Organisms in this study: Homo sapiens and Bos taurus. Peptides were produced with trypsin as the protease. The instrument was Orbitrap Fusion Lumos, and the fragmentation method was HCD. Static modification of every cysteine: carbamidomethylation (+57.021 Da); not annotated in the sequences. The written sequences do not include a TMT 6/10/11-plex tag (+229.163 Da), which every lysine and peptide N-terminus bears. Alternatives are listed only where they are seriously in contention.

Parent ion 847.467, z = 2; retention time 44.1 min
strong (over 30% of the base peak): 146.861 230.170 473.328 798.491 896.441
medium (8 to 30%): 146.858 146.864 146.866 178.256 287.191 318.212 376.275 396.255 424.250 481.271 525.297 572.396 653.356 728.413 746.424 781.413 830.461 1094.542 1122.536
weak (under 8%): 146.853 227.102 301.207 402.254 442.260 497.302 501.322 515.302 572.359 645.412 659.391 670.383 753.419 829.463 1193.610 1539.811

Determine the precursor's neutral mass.
1692.919 Da. Working: subtract the proton mass 1.00728 from the m/z, then multiply by 2.

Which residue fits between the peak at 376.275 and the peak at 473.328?
The peaks are 97.053 apart, matching proline (P) with residue mass 97.053.

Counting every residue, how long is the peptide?
Its length is 11 residues.

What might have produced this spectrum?
GHTQQDPEVPK [confident, 99%]

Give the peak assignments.
y2 473.33, tag ion 230.17, b6 896.44, y5 798.49, y1 376.28, b2 424.25, b8 1122.54, a2 396.26, y3 572.40, b1 287.19, b5 781.41, b4 653.36, b3 525.30, a8 1094.54, a5 753.42, a3 497.30, internal PE 227.10

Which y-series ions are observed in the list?
y1, y2, y3 and y5.

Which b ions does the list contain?
b1, b2, b3, b4, b5, b6 and b8.

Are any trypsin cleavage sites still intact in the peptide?
Missed sites: 0.